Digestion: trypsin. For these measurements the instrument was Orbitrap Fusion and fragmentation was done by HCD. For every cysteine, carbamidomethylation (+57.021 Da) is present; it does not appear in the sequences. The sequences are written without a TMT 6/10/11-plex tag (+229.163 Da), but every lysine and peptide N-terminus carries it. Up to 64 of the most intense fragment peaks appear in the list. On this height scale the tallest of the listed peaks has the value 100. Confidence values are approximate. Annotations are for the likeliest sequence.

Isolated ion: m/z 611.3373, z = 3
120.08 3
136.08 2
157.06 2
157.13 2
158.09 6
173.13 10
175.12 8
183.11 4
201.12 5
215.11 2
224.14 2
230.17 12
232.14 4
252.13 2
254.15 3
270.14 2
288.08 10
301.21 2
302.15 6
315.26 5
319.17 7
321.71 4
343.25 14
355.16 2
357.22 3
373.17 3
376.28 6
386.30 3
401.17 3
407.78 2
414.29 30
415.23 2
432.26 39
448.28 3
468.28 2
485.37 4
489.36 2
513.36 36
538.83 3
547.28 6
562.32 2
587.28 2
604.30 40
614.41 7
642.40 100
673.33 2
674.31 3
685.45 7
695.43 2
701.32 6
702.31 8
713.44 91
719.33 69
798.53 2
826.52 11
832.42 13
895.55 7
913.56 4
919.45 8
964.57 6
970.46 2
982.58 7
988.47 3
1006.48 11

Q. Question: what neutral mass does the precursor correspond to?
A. With 1.00728 as the proton mass, (m/z − 1.00728) × 3 = 1830.990 Da.

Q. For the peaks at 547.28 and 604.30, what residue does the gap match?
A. With a residue mass of 57.02, glycine (G) matches the gap of 57.02.

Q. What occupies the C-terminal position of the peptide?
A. Arginine (R).

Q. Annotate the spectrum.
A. y1 175.12; y2 232.14; y3 319.17; y4 432.26; y5 547.28; y6 604.30; y7 719.33; y8 832.42; y9 919.45; y10 1006.48; b1 343.25; b2 414.29; b3 513.36; b4 642.40; b5 713.44; b6 826.52; b7 913.56; y1-17 158.09; y2-17 215.11; y3-17 302.15; y4-17 415.23; y6-17 587.28; y7-18 701.32; y7-17 702.31; y10-18 988.47; b5-18 695.43; b7-18 895.55; b8-18 982.58; a1 315.26; a2 386.30; a3 485.37; a4 614.41; a5 685.45; a6 798.53; internal-LS-28 173.13; internal-LS-18 183.11; internal-LS 201.12; internal-DGD 288.08; internal-SLDG 373.17; internal-LDGD 401.17; intact tag 230.17

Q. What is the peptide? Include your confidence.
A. LAVEALSSLDGDLSGR [99%]